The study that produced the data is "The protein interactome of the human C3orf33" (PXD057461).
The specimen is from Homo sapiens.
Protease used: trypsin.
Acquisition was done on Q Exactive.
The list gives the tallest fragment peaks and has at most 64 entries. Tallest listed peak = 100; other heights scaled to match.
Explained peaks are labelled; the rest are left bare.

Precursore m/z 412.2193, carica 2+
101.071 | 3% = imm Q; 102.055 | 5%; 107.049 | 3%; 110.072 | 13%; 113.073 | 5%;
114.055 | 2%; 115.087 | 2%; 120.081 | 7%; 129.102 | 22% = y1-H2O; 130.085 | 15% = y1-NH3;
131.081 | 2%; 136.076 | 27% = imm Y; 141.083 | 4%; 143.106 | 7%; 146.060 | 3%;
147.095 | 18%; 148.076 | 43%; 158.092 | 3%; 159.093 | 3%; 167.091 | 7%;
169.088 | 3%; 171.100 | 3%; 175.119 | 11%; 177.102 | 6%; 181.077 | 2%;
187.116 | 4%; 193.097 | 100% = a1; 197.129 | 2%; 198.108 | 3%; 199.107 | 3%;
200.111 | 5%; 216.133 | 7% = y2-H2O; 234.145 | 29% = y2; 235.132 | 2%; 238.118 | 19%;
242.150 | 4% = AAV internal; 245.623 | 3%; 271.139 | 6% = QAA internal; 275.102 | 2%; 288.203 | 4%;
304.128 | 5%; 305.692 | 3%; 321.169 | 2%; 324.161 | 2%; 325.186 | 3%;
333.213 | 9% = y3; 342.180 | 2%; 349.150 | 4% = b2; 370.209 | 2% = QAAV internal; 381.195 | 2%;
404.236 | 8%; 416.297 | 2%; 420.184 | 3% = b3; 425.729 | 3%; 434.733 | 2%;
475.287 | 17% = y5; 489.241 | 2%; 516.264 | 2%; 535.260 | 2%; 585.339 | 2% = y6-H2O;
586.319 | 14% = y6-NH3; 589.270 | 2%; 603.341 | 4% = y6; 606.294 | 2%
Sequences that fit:
1. [Carbamidomethyl]-YQAAVSK (strong, 90%)
Formula: C36H58N10O12; Monoisotopic mass: 822.4236 Da; Precursor mass error: +0.6 ppm; From protein: LIM domain and actin-binding protein 1 (LIMA1, Q9UHB6); Taxon: Homo sapiens; Observed mass: 822.424 Da